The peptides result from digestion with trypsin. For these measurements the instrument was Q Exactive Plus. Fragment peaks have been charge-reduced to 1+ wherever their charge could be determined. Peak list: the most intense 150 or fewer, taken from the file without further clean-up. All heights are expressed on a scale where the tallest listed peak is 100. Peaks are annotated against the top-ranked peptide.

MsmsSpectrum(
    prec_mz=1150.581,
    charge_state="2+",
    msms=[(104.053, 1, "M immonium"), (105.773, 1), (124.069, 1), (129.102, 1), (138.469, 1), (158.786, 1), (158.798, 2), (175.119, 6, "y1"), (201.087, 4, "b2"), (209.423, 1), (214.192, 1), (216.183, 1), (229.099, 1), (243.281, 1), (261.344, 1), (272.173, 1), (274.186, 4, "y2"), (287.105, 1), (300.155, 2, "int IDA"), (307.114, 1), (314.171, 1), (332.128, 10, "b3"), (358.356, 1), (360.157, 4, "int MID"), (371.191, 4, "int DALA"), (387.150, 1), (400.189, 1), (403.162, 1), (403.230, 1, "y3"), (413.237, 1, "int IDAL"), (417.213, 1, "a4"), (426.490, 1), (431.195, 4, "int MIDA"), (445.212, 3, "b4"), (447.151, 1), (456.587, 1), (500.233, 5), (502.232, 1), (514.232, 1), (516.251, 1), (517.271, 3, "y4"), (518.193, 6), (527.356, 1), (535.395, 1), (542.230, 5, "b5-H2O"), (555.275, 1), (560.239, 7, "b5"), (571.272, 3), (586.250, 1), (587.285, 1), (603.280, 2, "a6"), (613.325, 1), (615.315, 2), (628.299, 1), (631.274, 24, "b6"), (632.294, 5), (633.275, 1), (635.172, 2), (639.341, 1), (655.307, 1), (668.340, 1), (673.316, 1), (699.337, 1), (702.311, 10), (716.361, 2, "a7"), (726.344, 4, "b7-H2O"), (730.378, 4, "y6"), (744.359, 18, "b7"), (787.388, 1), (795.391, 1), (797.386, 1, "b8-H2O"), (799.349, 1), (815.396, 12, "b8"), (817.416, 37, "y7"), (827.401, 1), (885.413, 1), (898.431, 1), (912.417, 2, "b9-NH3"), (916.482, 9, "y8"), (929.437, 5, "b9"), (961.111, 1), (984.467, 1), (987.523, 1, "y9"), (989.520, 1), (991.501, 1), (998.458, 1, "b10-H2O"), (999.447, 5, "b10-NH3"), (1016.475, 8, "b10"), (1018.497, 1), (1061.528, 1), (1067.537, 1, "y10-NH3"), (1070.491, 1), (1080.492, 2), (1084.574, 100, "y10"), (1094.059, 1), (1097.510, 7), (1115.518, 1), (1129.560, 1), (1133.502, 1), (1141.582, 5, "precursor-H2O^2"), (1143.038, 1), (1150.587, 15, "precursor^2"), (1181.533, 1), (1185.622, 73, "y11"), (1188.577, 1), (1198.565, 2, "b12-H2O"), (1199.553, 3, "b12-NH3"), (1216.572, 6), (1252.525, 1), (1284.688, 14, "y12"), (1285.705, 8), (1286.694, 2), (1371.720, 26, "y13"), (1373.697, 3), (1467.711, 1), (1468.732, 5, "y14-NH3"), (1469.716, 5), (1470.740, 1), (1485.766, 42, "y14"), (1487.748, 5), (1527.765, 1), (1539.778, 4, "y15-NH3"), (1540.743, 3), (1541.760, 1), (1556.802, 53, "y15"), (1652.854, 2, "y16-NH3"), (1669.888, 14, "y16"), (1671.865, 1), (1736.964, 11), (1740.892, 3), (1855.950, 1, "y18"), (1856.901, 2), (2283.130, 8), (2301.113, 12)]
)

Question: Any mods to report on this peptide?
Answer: Modifications to report: none.

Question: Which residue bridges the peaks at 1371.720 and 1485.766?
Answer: Spacing 114.046 -> asparagine (N), residue mass 114.043.

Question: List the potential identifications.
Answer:
  AEMIDALANSVTPAVSVNNEVR: 99%

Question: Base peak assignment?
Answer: m/z 1084.574 is due to y10, that is, the last 10 residues (PAVSVNNEVR), charge 1+.

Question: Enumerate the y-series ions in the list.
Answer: y1, y2, y3, y4, y6, y7, y8, y9, y10, y11, y12, y13, y14, y15, y16 and y18.